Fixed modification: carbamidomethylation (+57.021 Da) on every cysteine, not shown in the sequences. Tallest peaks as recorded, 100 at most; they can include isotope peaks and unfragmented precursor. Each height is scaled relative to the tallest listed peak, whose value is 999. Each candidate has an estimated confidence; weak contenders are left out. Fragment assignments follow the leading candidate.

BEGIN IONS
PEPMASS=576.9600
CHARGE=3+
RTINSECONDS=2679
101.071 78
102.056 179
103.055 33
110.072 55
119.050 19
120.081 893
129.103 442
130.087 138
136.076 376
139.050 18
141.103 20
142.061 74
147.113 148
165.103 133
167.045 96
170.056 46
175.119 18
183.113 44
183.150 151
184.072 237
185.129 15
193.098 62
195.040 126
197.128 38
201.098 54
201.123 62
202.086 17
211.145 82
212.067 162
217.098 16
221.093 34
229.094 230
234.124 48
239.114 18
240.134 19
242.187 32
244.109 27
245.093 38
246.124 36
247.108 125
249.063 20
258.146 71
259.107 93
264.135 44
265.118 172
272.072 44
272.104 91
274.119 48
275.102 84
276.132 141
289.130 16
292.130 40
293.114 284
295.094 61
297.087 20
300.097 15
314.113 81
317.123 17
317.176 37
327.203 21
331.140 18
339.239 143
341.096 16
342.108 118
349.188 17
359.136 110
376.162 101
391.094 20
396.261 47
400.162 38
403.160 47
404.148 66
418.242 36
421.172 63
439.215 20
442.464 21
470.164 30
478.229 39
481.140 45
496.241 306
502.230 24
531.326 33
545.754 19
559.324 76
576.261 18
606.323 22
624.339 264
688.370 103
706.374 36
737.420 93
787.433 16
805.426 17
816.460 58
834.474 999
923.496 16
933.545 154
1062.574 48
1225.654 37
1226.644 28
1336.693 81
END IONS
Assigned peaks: 147.113 is y1 +K, 439.215 is y3 +YE, 496.241 is y4 +G, 624.339 is y5 +K, 737.420 is y6 +L, 834.474 is y7 +P, 933.545 is y8 +V, 1062.574 is y9 +E, 1225.654 is y10 +Y, 229.094 is b2 +NN, 376.162 is b3 +F, 129.103 is y1-H2O, 130.087 is y1-NH3, 258.146 is y2-H2O, 478.229 is y4-H2O, 606.323 is y5-H2O, 816.460 is y7-H2O, 1336.693 is y11-NH3, 212.067 is b2-NH3, 359.136 is b3-NH3, 201.098 is a2, 183.150 is internal PL-CO, 193.098 is internal GY-CO, 197.128 is internal VP, 211.145 is internal PL, 221.093 is internal GY, 242.187 is internal LK, 264.135 is internal QY-CO, 265.118 is internal YE-CO, 275.102 is internal YE-H2O, 292.130 is internal QY, 293.114 is internal YE, 339.239 is internal PLK, 349.188 is internal KGY, 396.261 is internal PLKG, 403.160 is internal QYE-H2O, 421.172 is internal QYE, 559.324 is internal PLKGY, 688.370 is internal PLKGYE, 101.071 is immonium Q, 102.056 is immonium E, 120.081 is immonium F, 136.076 is immonium Y
What it could be: {"NNFQYEVPLKGYEK": "99%"}
Modifications: none; Molecular formula: C80H117N19O24; Theoretical neutral mass: 1727.8519 Da; Matched intensity: 71%; Bonds covered: 11 of 13; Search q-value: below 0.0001; From protein: Glutathione hydrolase proenzyme (ggt, A0A0B7GPJ9); Location: 527-540; Neutral mass: 1727.858 Da

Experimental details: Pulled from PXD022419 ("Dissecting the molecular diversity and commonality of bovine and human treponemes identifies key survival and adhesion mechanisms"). Sample conditions: material: cell pellet. The peptides come from proteins digested with trypsin. Which instrument? Q Exactive.